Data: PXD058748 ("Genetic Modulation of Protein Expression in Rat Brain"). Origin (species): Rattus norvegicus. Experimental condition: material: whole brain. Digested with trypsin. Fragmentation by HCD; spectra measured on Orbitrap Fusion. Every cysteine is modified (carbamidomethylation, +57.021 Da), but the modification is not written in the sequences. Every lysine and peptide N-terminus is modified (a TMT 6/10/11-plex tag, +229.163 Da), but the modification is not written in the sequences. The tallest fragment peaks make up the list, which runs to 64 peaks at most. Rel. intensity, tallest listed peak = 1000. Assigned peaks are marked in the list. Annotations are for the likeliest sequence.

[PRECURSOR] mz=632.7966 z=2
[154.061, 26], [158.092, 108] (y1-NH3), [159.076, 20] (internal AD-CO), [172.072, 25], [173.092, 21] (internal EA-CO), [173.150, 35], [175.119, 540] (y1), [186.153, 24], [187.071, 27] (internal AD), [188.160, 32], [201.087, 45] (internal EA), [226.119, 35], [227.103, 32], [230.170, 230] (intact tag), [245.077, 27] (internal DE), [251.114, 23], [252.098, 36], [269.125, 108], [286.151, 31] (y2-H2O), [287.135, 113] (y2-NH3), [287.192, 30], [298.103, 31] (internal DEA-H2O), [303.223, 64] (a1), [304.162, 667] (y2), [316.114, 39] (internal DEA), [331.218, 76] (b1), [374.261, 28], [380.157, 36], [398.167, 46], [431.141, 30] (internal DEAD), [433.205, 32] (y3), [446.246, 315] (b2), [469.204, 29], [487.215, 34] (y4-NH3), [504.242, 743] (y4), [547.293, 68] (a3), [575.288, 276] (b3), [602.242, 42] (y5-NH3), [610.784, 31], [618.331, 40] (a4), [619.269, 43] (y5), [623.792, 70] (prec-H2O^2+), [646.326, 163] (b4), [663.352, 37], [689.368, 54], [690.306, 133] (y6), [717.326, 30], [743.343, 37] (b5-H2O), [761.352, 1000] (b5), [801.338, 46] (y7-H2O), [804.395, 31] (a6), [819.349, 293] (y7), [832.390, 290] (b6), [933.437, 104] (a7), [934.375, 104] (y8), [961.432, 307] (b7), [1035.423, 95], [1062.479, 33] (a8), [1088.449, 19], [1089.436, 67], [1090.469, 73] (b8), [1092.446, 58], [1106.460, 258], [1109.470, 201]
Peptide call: TDEADAEER
Confidence: 99%
PTMs: only the fixed ones
Molecular formula: C47[13C]4H82N13[15N]O23
Error: +0.4 ppm
Intensity explained: 82%
From protein: Histone deacetylase 3 (Hdac3, Q6P6W3)
Location: 390-398
Residues whose order the peaks leave open: none